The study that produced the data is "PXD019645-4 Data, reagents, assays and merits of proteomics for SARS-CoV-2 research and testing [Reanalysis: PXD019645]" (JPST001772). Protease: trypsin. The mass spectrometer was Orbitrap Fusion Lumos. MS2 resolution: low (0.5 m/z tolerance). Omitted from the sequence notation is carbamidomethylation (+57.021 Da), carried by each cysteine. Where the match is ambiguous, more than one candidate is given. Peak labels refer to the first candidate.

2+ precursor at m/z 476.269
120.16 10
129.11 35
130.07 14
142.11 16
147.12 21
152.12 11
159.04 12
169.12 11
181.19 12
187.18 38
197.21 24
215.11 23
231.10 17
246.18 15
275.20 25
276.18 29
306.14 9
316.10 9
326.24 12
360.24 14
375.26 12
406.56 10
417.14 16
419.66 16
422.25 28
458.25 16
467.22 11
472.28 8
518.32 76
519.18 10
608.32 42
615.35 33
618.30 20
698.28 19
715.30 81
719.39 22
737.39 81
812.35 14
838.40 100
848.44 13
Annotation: 147.12 y1, 275.20 y2, 422.25 y3, 608.32 y4, 737.39 y5, 838.40 y6, 419.66 y6++, 215.11 b2, 129.11 y1-H2O, 719.39 y5-H2O, 326.24 b3-H2O, 187.18 a2, 316.10 a3, 467.22 precursor-H2O++, 120.16 immonium F, 159.04 immonium W
Likeliest peptide: LTEWFKK
Estimated confidence: confident, 99%
Other contenders: none in contention
Intensity explained: 49%
Bond coverage: 6 of 6
Precursor neutral mass: 950.523 Da